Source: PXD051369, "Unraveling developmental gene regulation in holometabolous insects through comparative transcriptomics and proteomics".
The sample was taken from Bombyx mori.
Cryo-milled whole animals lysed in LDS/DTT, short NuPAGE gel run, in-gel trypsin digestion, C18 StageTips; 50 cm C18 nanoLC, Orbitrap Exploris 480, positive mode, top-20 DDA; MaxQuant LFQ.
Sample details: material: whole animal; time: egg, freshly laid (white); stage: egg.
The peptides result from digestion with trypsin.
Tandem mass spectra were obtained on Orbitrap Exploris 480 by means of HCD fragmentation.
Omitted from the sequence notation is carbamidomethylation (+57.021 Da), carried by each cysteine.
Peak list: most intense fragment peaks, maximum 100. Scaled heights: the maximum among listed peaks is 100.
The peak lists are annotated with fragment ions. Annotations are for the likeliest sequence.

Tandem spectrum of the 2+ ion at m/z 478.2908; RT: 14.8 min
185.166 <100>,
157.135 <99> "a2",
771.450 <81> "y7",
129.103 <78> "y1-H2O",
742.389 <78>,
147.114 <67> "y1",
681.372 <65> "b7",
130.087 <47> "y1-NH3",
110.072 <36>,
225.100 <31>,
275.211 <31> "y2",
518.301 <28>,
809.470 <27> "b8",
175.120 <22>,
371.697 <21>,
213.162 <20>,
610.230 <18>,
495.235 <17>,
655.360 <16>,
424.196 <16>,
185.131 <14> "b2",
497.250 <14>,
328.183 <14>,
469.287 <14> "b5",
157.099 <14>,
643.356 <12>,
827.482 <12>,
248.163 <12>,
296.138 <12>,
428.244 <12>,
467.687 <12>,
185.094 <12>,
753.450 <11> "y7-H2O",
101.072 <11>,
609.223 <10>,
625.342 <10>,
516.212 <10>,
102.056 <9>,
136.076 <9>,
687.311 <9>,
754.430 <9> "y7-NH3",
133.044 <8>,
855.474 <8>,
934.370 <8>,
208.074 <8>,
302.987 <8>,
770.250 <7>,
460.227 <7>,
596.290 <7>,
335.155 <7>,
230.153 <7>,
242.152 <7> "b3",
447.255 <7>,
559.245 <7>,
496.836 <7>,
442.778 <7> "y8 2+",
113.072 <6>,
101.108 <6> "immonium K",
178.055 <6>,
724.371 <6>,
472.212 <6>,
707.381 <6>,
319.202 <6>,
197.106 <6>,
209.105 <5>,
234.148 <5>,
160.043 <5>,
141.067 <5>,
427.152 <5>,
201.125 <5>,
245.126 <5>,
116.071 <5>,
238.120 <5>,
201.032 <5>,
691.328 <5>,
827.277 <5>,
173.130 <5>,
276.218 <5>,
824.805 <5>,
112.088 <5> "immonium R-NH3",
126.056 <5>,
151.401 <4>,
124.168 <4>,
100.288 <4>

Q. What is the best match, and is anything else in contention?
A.
1) AIGARPDKK (confidence 95%)